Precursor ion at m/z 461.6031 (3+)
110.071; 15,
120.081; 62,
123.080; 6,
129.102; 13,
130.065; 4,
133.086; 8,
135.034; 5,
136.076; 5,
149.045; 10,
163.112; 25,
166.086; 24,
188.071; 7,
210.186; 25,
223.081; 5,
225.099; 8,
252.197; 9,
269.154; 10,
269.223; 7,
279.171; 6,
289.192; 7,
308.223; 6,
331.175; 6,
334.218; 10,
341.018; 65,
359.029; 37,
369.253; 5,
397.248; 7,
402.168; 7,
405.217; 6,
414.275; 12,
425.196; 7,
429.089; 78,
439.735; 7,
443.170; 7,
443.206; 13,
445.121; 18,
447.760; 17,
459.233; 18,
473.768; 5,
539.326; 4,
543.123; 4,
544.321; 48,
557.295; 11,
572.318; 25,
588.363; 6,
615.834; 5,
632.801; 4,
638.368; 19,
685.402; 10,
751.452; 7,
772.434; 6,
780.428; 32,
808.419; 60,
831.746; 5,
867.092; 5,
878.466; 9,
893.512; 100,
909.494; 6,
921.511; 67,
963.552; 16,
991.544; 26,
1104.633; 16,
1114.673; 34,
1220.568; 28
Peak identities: 120.081 [imm. F]; 136.076 [imm. Y]; 166.086 [y1]; 279.171 [y2]; 439.735 [b7^2]; 878.466 [b7]; 963.552 [a8]; 991.544 [b8]; 1104.633 [b9]
Peptide matches: {"KYKETDLLILF": "90%"}
Formula: C67H107N13O18
Mass error: +1.3 ppm
Backbone bonds with an ion: 4 of 10
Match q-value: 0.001
Protein: Lupus La protein (SSB, P05455)
Residues: 174-184
Species: Homo sapiens
Observed mass: 1381.787 Da
Order not shown by the fragments: K1-L7

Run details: Species of origin: Homo sapiens. Conditions of this sample: material: primary tumor tissue (colon); clinical group: colorectal adenocarcinoma; extract: HLA class I peptides (W6/32 immunoprecipitation). These peptides were analyzed without prior protease digestion. Spectra from Orbitrap Ascend.